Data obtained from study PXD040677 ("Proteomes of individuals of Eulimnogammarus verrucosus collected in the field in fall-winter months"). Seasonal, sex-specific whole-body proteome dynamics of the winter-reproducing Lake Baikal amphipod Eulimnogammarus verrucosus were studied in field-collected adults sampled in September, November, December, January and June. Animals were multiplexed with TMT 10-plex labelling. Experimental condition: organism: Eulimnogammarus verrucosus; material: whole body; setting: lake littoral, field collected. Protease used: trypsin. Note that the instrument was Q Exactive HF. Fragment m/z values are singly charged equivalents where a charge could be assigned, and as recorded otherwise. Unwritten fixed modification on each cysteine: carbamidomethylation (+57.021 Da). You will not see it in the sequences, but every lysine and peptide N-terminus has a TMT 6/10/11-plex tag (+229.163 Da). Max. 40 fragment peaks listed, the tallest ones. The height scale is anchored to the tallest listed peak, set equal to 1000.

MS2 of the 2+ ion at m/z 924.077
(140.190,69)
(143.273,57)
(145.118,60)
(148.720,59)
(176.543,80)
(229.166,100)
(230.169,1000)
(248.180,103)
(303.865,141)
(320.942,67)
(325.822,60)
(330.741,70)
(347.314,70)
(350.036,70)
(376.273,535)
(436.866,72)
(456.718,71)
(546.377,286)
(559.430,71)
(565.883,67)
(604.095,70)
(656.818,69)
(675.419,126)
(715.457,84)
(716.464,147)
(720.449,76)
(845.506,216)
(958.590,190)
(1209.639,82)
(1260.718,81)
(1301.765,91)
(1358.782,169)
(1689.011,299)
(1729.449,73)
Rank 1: KEELTLEGIK
Match confidence: almost certain
Modified residues: only the fixed ones
Chemical formula: C75[13C]12H150N15[15N]3O24
Matched intensity: 60%
Bonds covered: 8 of 9
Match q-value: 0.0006
Fragment assignments: 376.273: y1, 546.377: y3, 675.419: y4, 1260.718: y9, 716.464: b2, 845.506: b3, 958.590: b4, 1301.765: b7, 1358.782: b8, 559.430: a1, 230.169: tag ion